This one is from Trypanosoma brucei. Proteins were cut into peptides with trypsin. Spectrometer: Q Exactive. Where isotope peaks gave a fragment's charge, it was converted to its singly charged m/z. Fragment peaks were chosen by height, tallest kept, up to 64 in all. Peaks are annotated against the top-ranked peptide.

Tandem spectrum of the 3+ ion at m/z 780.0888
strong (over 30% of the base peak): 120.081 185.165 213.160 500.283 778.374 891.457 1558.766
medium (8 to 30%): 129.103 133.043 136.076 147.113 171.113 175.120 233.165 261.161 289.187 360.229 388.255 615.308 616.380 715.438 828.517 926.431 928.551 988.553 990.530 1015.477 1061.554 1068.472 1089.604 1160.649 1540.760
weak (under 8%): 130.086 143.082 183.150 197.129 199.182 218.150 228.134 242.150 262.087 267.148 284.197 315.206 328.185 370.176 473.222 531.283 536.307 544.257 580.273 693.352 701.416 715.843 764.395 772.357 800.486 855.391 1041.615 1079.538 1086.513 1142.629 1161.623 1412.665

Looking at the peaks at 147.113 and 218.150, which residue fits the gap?
Taking the difference yields 71.037, in agreement with alanine (A), residue mass 71.037.

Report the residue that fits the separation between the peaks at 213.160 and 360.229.
The gap is 147.069, which matches phenylalanine (F), residue mass 147.068.

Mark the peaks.
immonium F (120.081), y1-H2O (129.103), y1-NH3 (130.086), immonium C(cam) (133.043), y1 (147.113), a2 (185.165), b2 (213.160), y2 (218.150), int. GVA (228.134), int. VAA (242.150), int. LVA (284.197), y3 (289.187), int. IVD (328.185), b3 (360.229), y4 (388.255), y10-H2O²⁺ (536.307), y7 (715.438), y8 (828.517), y9 (988.553), b12-H2O (1061.554), b12 (1079.538), y10 (1089.604), y11-H2O (1142.629), y11 (1160.649)

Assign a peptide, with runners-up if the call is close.
IVFFGAGSAATGVATC(cam)IVDLVAAK
Certainty: almost certain, 99%

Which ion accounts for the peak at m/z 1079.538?
m/z 1079.538 is b12: the first 12 residues (IVFFGAGSAATG), charge 1+.

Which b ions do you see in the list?
b2, b3 and b12.

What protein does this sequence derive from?
Malic enzyme (Tb11.02.3130, Q385M3), residues 297 to 320.